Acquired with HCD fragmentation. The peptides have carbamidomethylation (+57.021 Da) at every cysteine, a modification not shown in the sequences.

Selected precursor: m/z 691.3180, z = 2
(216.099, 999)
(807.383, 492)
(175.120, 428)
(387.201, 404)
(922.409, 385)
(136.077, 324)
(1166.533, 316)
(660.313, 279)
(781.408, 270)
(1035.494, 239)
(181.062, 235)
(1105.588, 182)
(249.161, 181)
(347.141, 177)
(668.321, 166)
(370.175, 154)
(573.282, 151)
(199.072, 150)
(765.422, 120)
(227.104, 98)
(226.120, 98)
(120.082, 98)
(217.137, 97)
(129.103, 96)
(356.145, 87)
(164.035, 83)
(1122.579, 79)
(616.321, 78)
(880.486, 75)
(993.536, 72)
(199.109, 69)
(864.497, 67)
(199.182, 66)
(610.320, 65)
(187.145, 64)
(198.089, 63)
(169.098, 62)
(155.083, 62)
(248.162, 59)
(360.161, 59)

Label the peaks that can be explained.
{"120.082": "imm. F", "175.120": "y1", "198.089": "b2-H2O", "199.072": "b2-NH3", "216.099": "b2", "347.141": "b3", "360.161": "MLD internal", "370.175": "y3-NH3", "387.201": "y3", "573.282": "y4", "660.313": "y5", "807.383": "y6", "922.409": "y7", "1035.494": "y8", "1166.533": "y9"}

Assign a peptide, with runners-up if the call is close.
SQMLDFSWPN(+0.98)R
Assignment confidence: 0.99